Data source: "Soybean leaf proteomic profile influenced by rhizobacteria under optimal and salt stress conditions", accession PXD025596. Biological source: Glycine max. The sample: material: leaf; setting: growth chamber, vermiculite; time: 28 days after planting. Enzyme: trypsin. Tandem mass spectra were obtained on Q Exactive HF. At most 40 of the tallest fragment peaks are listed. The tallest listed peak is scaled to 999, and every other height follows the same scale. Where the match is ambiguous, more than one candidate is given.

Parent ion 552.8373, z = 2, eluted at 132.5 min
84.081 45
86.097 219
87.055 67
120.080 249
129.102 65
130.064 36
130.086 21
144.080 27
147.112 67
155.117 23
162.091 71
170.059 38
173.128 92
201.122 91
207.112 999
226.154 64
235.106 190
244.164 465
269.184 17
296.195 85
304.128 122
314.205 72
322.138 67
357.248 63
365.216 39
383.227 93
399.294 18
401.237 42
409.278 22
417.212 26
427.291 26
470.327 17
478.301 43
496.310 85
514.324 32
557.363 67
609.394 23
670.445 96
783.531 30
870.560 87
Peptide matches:
1) SFSLLSLLPK - near certain, 99%
Backbone bonds with an ion: 8 of 9 | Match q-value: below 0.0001 | Neutral mass: 1103.660 Da | Order taken from the database: S1-F2
Fragment ions: imm. K-NH3 84.081 | imm. L/I 86.097 | imm. F 120.080 | y1-H2O 129.102 | y1-NH3 130.086 | y1 147.112 | internal-SL-CO 173.128 | internal-SL 201.122 | a2 207.112 | y2-H2O 226.154 | b2 235.106 | y2 244.164 | internal-SLL-H2O 296.195 | b3-H2O 304.128 | internal-SLL 314.205 | b3 322.138 | y3 357.248 | internal-SLLS 401.237 | b4-H2O 417.212 | internal-LLSL 427.291 | y4 470.327 | y5 557.363 | y6 670.445 | y7 783.531 | y8 870.560